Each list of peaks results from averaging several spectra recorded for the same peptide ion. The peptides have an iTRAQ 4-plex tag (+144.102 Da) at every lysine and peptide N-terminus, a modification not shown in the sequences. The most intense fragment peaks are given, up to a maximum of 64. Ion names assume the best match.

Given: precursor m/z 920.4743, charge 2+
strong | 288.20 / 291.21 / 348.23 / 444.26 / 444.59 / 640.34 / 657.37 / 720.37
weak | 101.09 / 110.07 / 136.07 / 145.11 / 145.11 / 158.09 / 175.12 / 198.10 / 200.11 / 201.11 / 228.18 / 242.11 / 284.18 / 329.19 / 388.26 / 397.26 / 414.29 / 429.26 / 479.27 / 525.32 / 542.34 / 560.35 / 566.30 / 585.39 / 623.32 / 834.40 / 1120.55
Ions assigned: 657.37 is b4, 348.23 is y2, 720.37 is y6, 640.34 is b4-NH3, 291.21 is y1, 145.11 is cleaved tag, 479.27 is y3, 566.30 is y4, 623.32 is y5, 525.32 is b3-NH3, 542.34 is b3, 1120.55 is b7, 136.07 is imm Y, 414.29 is b2, 397.26 is b2-NH3, 242.11 is PGS internal
Possible sequences:
#1 RLQDWYNPGSMGK, very high, 99%
Formula: C76[13C]6H126N22[15N]2O22S
Calculated mass: 1838.9341 Da
Bonds covered: 9 of 12
Residues the ladder does not order: R1-L2, W5-N7

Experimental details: Material from Arabidopsis thaliana was analysed. Fragmentation | HCD.